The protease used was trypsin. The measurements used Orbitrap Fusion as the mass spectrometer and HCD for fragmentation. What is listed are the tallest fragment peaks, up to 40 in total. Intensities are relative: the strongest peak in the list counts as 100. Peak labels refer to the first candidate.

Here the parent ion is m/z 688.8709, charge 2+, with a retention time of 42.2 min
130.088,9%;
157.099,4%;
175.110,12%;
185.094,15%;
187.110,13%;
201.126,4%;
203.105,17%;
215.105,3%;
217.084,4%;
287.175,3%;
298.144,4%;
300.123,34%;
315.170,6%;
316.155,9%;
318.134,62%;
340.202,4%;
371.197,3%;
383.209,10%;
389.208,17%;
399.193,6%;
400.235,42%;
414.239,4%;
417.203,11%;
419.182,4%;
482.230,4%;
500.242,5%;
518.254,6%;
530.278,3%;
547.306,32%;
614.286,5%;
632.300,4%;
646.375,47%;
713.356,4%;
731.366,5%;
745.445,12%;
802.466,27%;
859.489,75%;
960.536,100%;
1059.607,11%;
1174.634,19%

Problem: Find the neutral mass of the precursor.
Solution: First m/z − 1.00728, then × 2: 1375.727 Da.

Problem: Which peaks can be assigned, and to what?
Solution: y4 (400.235), y5 (547.306), y6 (646.375), y7 (745.445), y8 (802.466), y9 (859.489), y10 (960.536), y11 (1059.607), y12 (1174.634), b2 (203.105), b3 (318.134), b4 (417.203), b5 (518.254), b7 (632.300), b8 (731.366), y4-NH3 (383.209), y5-NH3 (530.278), b2-H2O (185.094), b3-H2O (300.123), b4-H2O (399.193), b5-H2O (500.242), b7-H2O (614.286), b8-H2O (713.356), a2 (175.110), a4 (389.208), int GV (157.099), int DV-CO (187.110), int VT (201.126), int DV (215.105), int TD (217.084), int TDV-H2O (298.144), int VTGG (315.170), int TDV (316.155)

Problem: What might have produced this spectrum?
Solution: TTDVTGGVVFPAGR
ID confidence: 0.99

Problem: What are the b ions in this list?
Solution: b2, b3, b4, b5, b7 and b8.